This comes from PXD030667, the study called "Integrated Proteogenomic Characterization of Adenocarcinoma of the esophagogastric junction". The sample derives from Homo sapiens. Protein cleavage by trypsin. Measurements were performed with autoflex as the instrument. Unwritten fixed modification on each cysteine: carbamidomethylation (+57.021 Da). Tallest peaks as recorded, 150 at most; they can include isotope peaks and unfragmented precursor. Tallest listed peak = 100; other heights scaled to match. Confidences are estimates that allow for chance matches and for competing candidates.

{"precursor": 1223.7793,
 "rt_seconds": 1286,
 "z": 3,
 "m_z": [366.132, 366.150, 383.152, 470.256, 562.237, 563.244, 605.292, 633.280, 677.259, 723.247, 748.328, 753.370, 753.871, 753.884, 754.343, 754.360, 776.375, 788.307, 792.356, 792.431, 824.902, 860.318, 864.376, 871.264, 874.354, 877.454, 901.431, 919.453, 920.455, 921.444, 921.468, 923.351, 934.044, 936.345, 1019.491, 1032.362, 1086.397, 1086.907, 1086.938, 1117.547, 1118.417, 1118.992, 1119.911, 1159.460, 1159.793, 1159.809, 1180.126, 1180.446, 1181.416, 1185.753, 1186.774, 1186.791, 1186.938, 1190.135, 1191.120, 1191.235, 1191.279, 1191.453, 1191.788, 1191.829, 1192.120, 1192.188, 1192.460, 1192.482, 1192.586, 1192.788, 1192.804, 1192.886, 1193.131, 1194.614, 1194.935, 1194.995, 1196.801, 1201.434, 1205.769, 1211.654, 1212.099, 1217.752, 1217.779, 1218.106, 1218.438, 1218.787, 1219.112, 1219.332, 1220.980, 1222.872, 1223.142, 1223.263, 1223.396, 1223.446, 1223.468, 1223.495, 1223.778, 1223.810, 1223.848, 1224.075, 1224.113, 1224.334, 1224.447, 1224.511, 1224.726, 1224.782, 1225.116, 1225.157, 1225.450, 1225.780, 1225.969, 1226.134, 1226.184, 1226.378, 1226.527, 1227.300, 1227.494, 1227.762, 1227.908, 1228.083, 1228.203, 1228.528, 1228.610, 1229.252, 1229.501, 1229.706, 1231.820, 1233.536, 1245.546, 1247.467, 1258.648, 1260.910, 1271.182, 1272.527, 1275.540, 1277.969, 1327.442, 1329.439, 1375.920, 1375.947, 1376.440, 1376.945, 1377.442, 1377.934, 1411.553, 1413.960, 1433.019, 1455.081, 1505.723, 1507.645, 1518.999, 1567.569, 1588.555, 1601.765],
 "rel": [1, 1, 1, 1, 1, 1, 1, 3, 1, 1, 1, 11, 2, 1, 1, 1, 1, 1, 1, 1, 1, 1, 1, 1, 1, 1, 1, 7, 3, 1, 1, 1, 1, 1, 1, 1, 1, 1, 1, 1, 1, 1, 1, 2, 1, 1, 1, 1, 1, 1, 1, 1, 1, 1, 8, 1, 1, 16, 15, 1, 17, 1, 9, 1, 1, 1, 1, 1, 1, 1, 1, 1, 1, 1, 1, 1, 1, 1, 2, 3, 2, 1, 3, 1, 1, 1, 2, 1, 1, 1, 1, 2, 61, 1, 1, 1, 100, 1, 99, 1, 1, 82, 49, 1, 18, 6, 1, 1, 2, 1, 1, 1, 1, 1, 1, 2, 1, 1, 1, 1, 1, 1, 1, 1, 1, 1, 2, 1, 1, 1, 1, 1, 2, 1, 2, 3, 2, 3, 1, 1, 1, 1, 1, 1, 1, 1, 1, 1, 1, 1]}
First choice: MHNLHGTKPPPS(+79.97)EGS(+79.97)DEEEEEEDEEDEEER
Reliability: 60%
Neutral mass: 3668.316 Da
Explained peaks:
m/z 1223.778: precursor+++
m/z 1192.120: precursor-H3PO4+++ M+3
m/z 1191.453: precursor-H3PO4+++ M+1
m/z 1191.788: precursor-H3PO4+++ M+2
m/z 1191.120: precursor-H3PO4+++
m/z 919.453: b8
m/z 920.455: b8 M+1
m/z 1218.106: precursor-H2O+++ M+1
m/z 633.280: b5
m/z 1375.947: y22++
m/z 1376.945: y22++ M+2
m/z 1327.442: y21++
m/z 1376.440: y22++ M+1
m/z 1217.779: precursor-H2O+++
m/z 1218.438: precursor-H2O+++ M+2
m/z 1192.586: b11-H2O
m/z 383.152: b3
m/z 1032.362: y8-H2O
m/z 923.351: b16++
m/z 562.237: y4
m/z 788.307: y6-H2O
m/z 1181.416: b20++
m/z 1518.999: y25++
m/z 901.431: b8-H2O
m/z 563.244: y4 M+1
m/z 874.354: b16-H3PO4++
m/z 1377.442: y22++ M+3
m/z 605.292: a5
m/z 677.259: y5